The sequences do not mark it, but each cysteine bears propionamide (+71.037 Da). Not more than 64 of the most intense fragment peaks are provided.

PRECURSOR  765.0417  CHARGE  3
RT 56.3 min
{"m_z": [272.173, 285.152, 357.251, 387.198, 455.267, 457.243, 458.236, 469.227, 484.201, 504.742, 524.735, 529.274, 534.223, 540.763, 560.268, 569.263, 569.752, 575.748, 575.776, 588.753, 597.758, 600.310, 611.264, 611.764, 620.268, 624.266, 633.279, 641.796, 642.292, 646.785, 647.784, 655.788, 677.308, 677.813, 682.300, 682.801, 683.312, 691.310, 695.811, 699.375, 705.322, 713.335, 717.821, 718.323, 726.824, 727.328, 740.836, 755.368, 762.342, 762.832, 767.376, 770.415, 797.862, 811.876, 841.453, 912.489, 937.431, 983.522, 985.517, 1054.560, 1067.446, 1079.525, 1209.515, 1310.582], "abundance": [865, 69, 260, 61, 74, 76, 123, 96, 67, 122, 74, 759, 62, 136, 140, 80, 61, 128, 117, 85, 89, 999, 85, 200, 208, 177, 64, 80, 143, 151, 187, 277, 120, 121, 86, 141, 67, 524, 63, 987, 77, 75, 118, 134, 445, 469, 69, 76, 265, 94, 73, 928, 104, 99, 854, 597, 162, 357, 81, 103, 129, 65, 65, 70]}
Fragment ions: 600.310 = y6, 699.375 = y7, 770.415 = y8, 272.173 = y2, 841.453 = y9, 529.274 = y5, 912.489 = y10, 691.310 = b13^2, 727.328 = b14^2+i, 726.824 = b14^2, 983.522 = y11, 655.788 = b12^2, 762.342 = b15^2, 620.268 = b11^2, 646.785 = b12-H2O^2, 682.801 = b13-H2O^2+i, 718.323 = b14-H2O^2+i, 1067.446 = b9, 575.748 = b10-H2O^2, 458.236 = y4, 717.821 = b14-H2O^2, 797.862 = b16^2, 1054.560 = y12, 682.300 = b13-H2O^2, 611.264 = b11-H2O^2, 534.223 = b9^2, 387.198 = y3
Ranked matches:
* (+42.01)-MEPSHKDAETAAAAAAVAAADPR (0.99)
Formula: C95H153N29O35S
Theoretical neutral mass: 2292.0805 Da
Mass error: +9.9 ppm
Matched intensity: 73%
Bonds covered: 12 of 22
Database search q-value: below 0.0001
From protein: Protein stum homolog (STUM, Q69YW2)
Taxon: Homo sapiens
Precursor neutral mass: 2292.103 Da
Order not fixed by the main ion series: M1-E9, T10-A11, P22-R23

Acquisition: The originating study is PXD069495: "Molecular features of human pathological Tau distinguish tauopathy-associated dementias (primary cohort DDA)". Material from Homo sapiens was analysed. Recorded for this sample: material: cerebral cortex; clinical group: chronic traumatic encephalopathy; extract: sarkosyl-insoluble fraction. Proteolysis was carried out with trypsin. Data were collected on timsTOF Pro.